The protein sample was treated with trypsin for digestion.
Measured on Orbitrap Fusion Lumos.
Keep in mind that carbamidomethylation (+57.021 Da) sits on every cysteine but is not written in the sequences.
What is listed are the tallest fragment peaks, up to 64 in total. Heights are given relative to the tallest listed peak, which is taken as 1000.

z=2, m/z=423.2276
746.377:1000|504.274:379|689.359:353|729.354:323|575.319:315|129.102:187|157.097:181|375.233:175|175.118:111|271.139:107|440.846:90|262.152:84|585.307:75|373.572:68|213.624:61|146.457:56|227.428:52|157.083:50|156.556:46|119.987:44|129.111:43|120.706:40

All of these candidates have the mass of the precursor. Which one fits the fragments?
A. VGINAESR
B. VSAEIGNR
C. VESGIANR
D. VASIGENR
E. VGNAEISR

It's E: VGNAEISR. The b and y ions that match come to 5 for A, 2 for B, 2 for C, 2 for D and 9 for E.

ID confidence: 99%
Annotation: 746.377 y7+, 504.274 y4+, 689.359 y6+, 729.354 y7-NH3+, 575.319 y5+, 129.102 a2+, 157.097 b2+, 375.233 y3+, 175.118 y1+, 271.139 b3+, 262.152 y2+, 129.111 imm(R)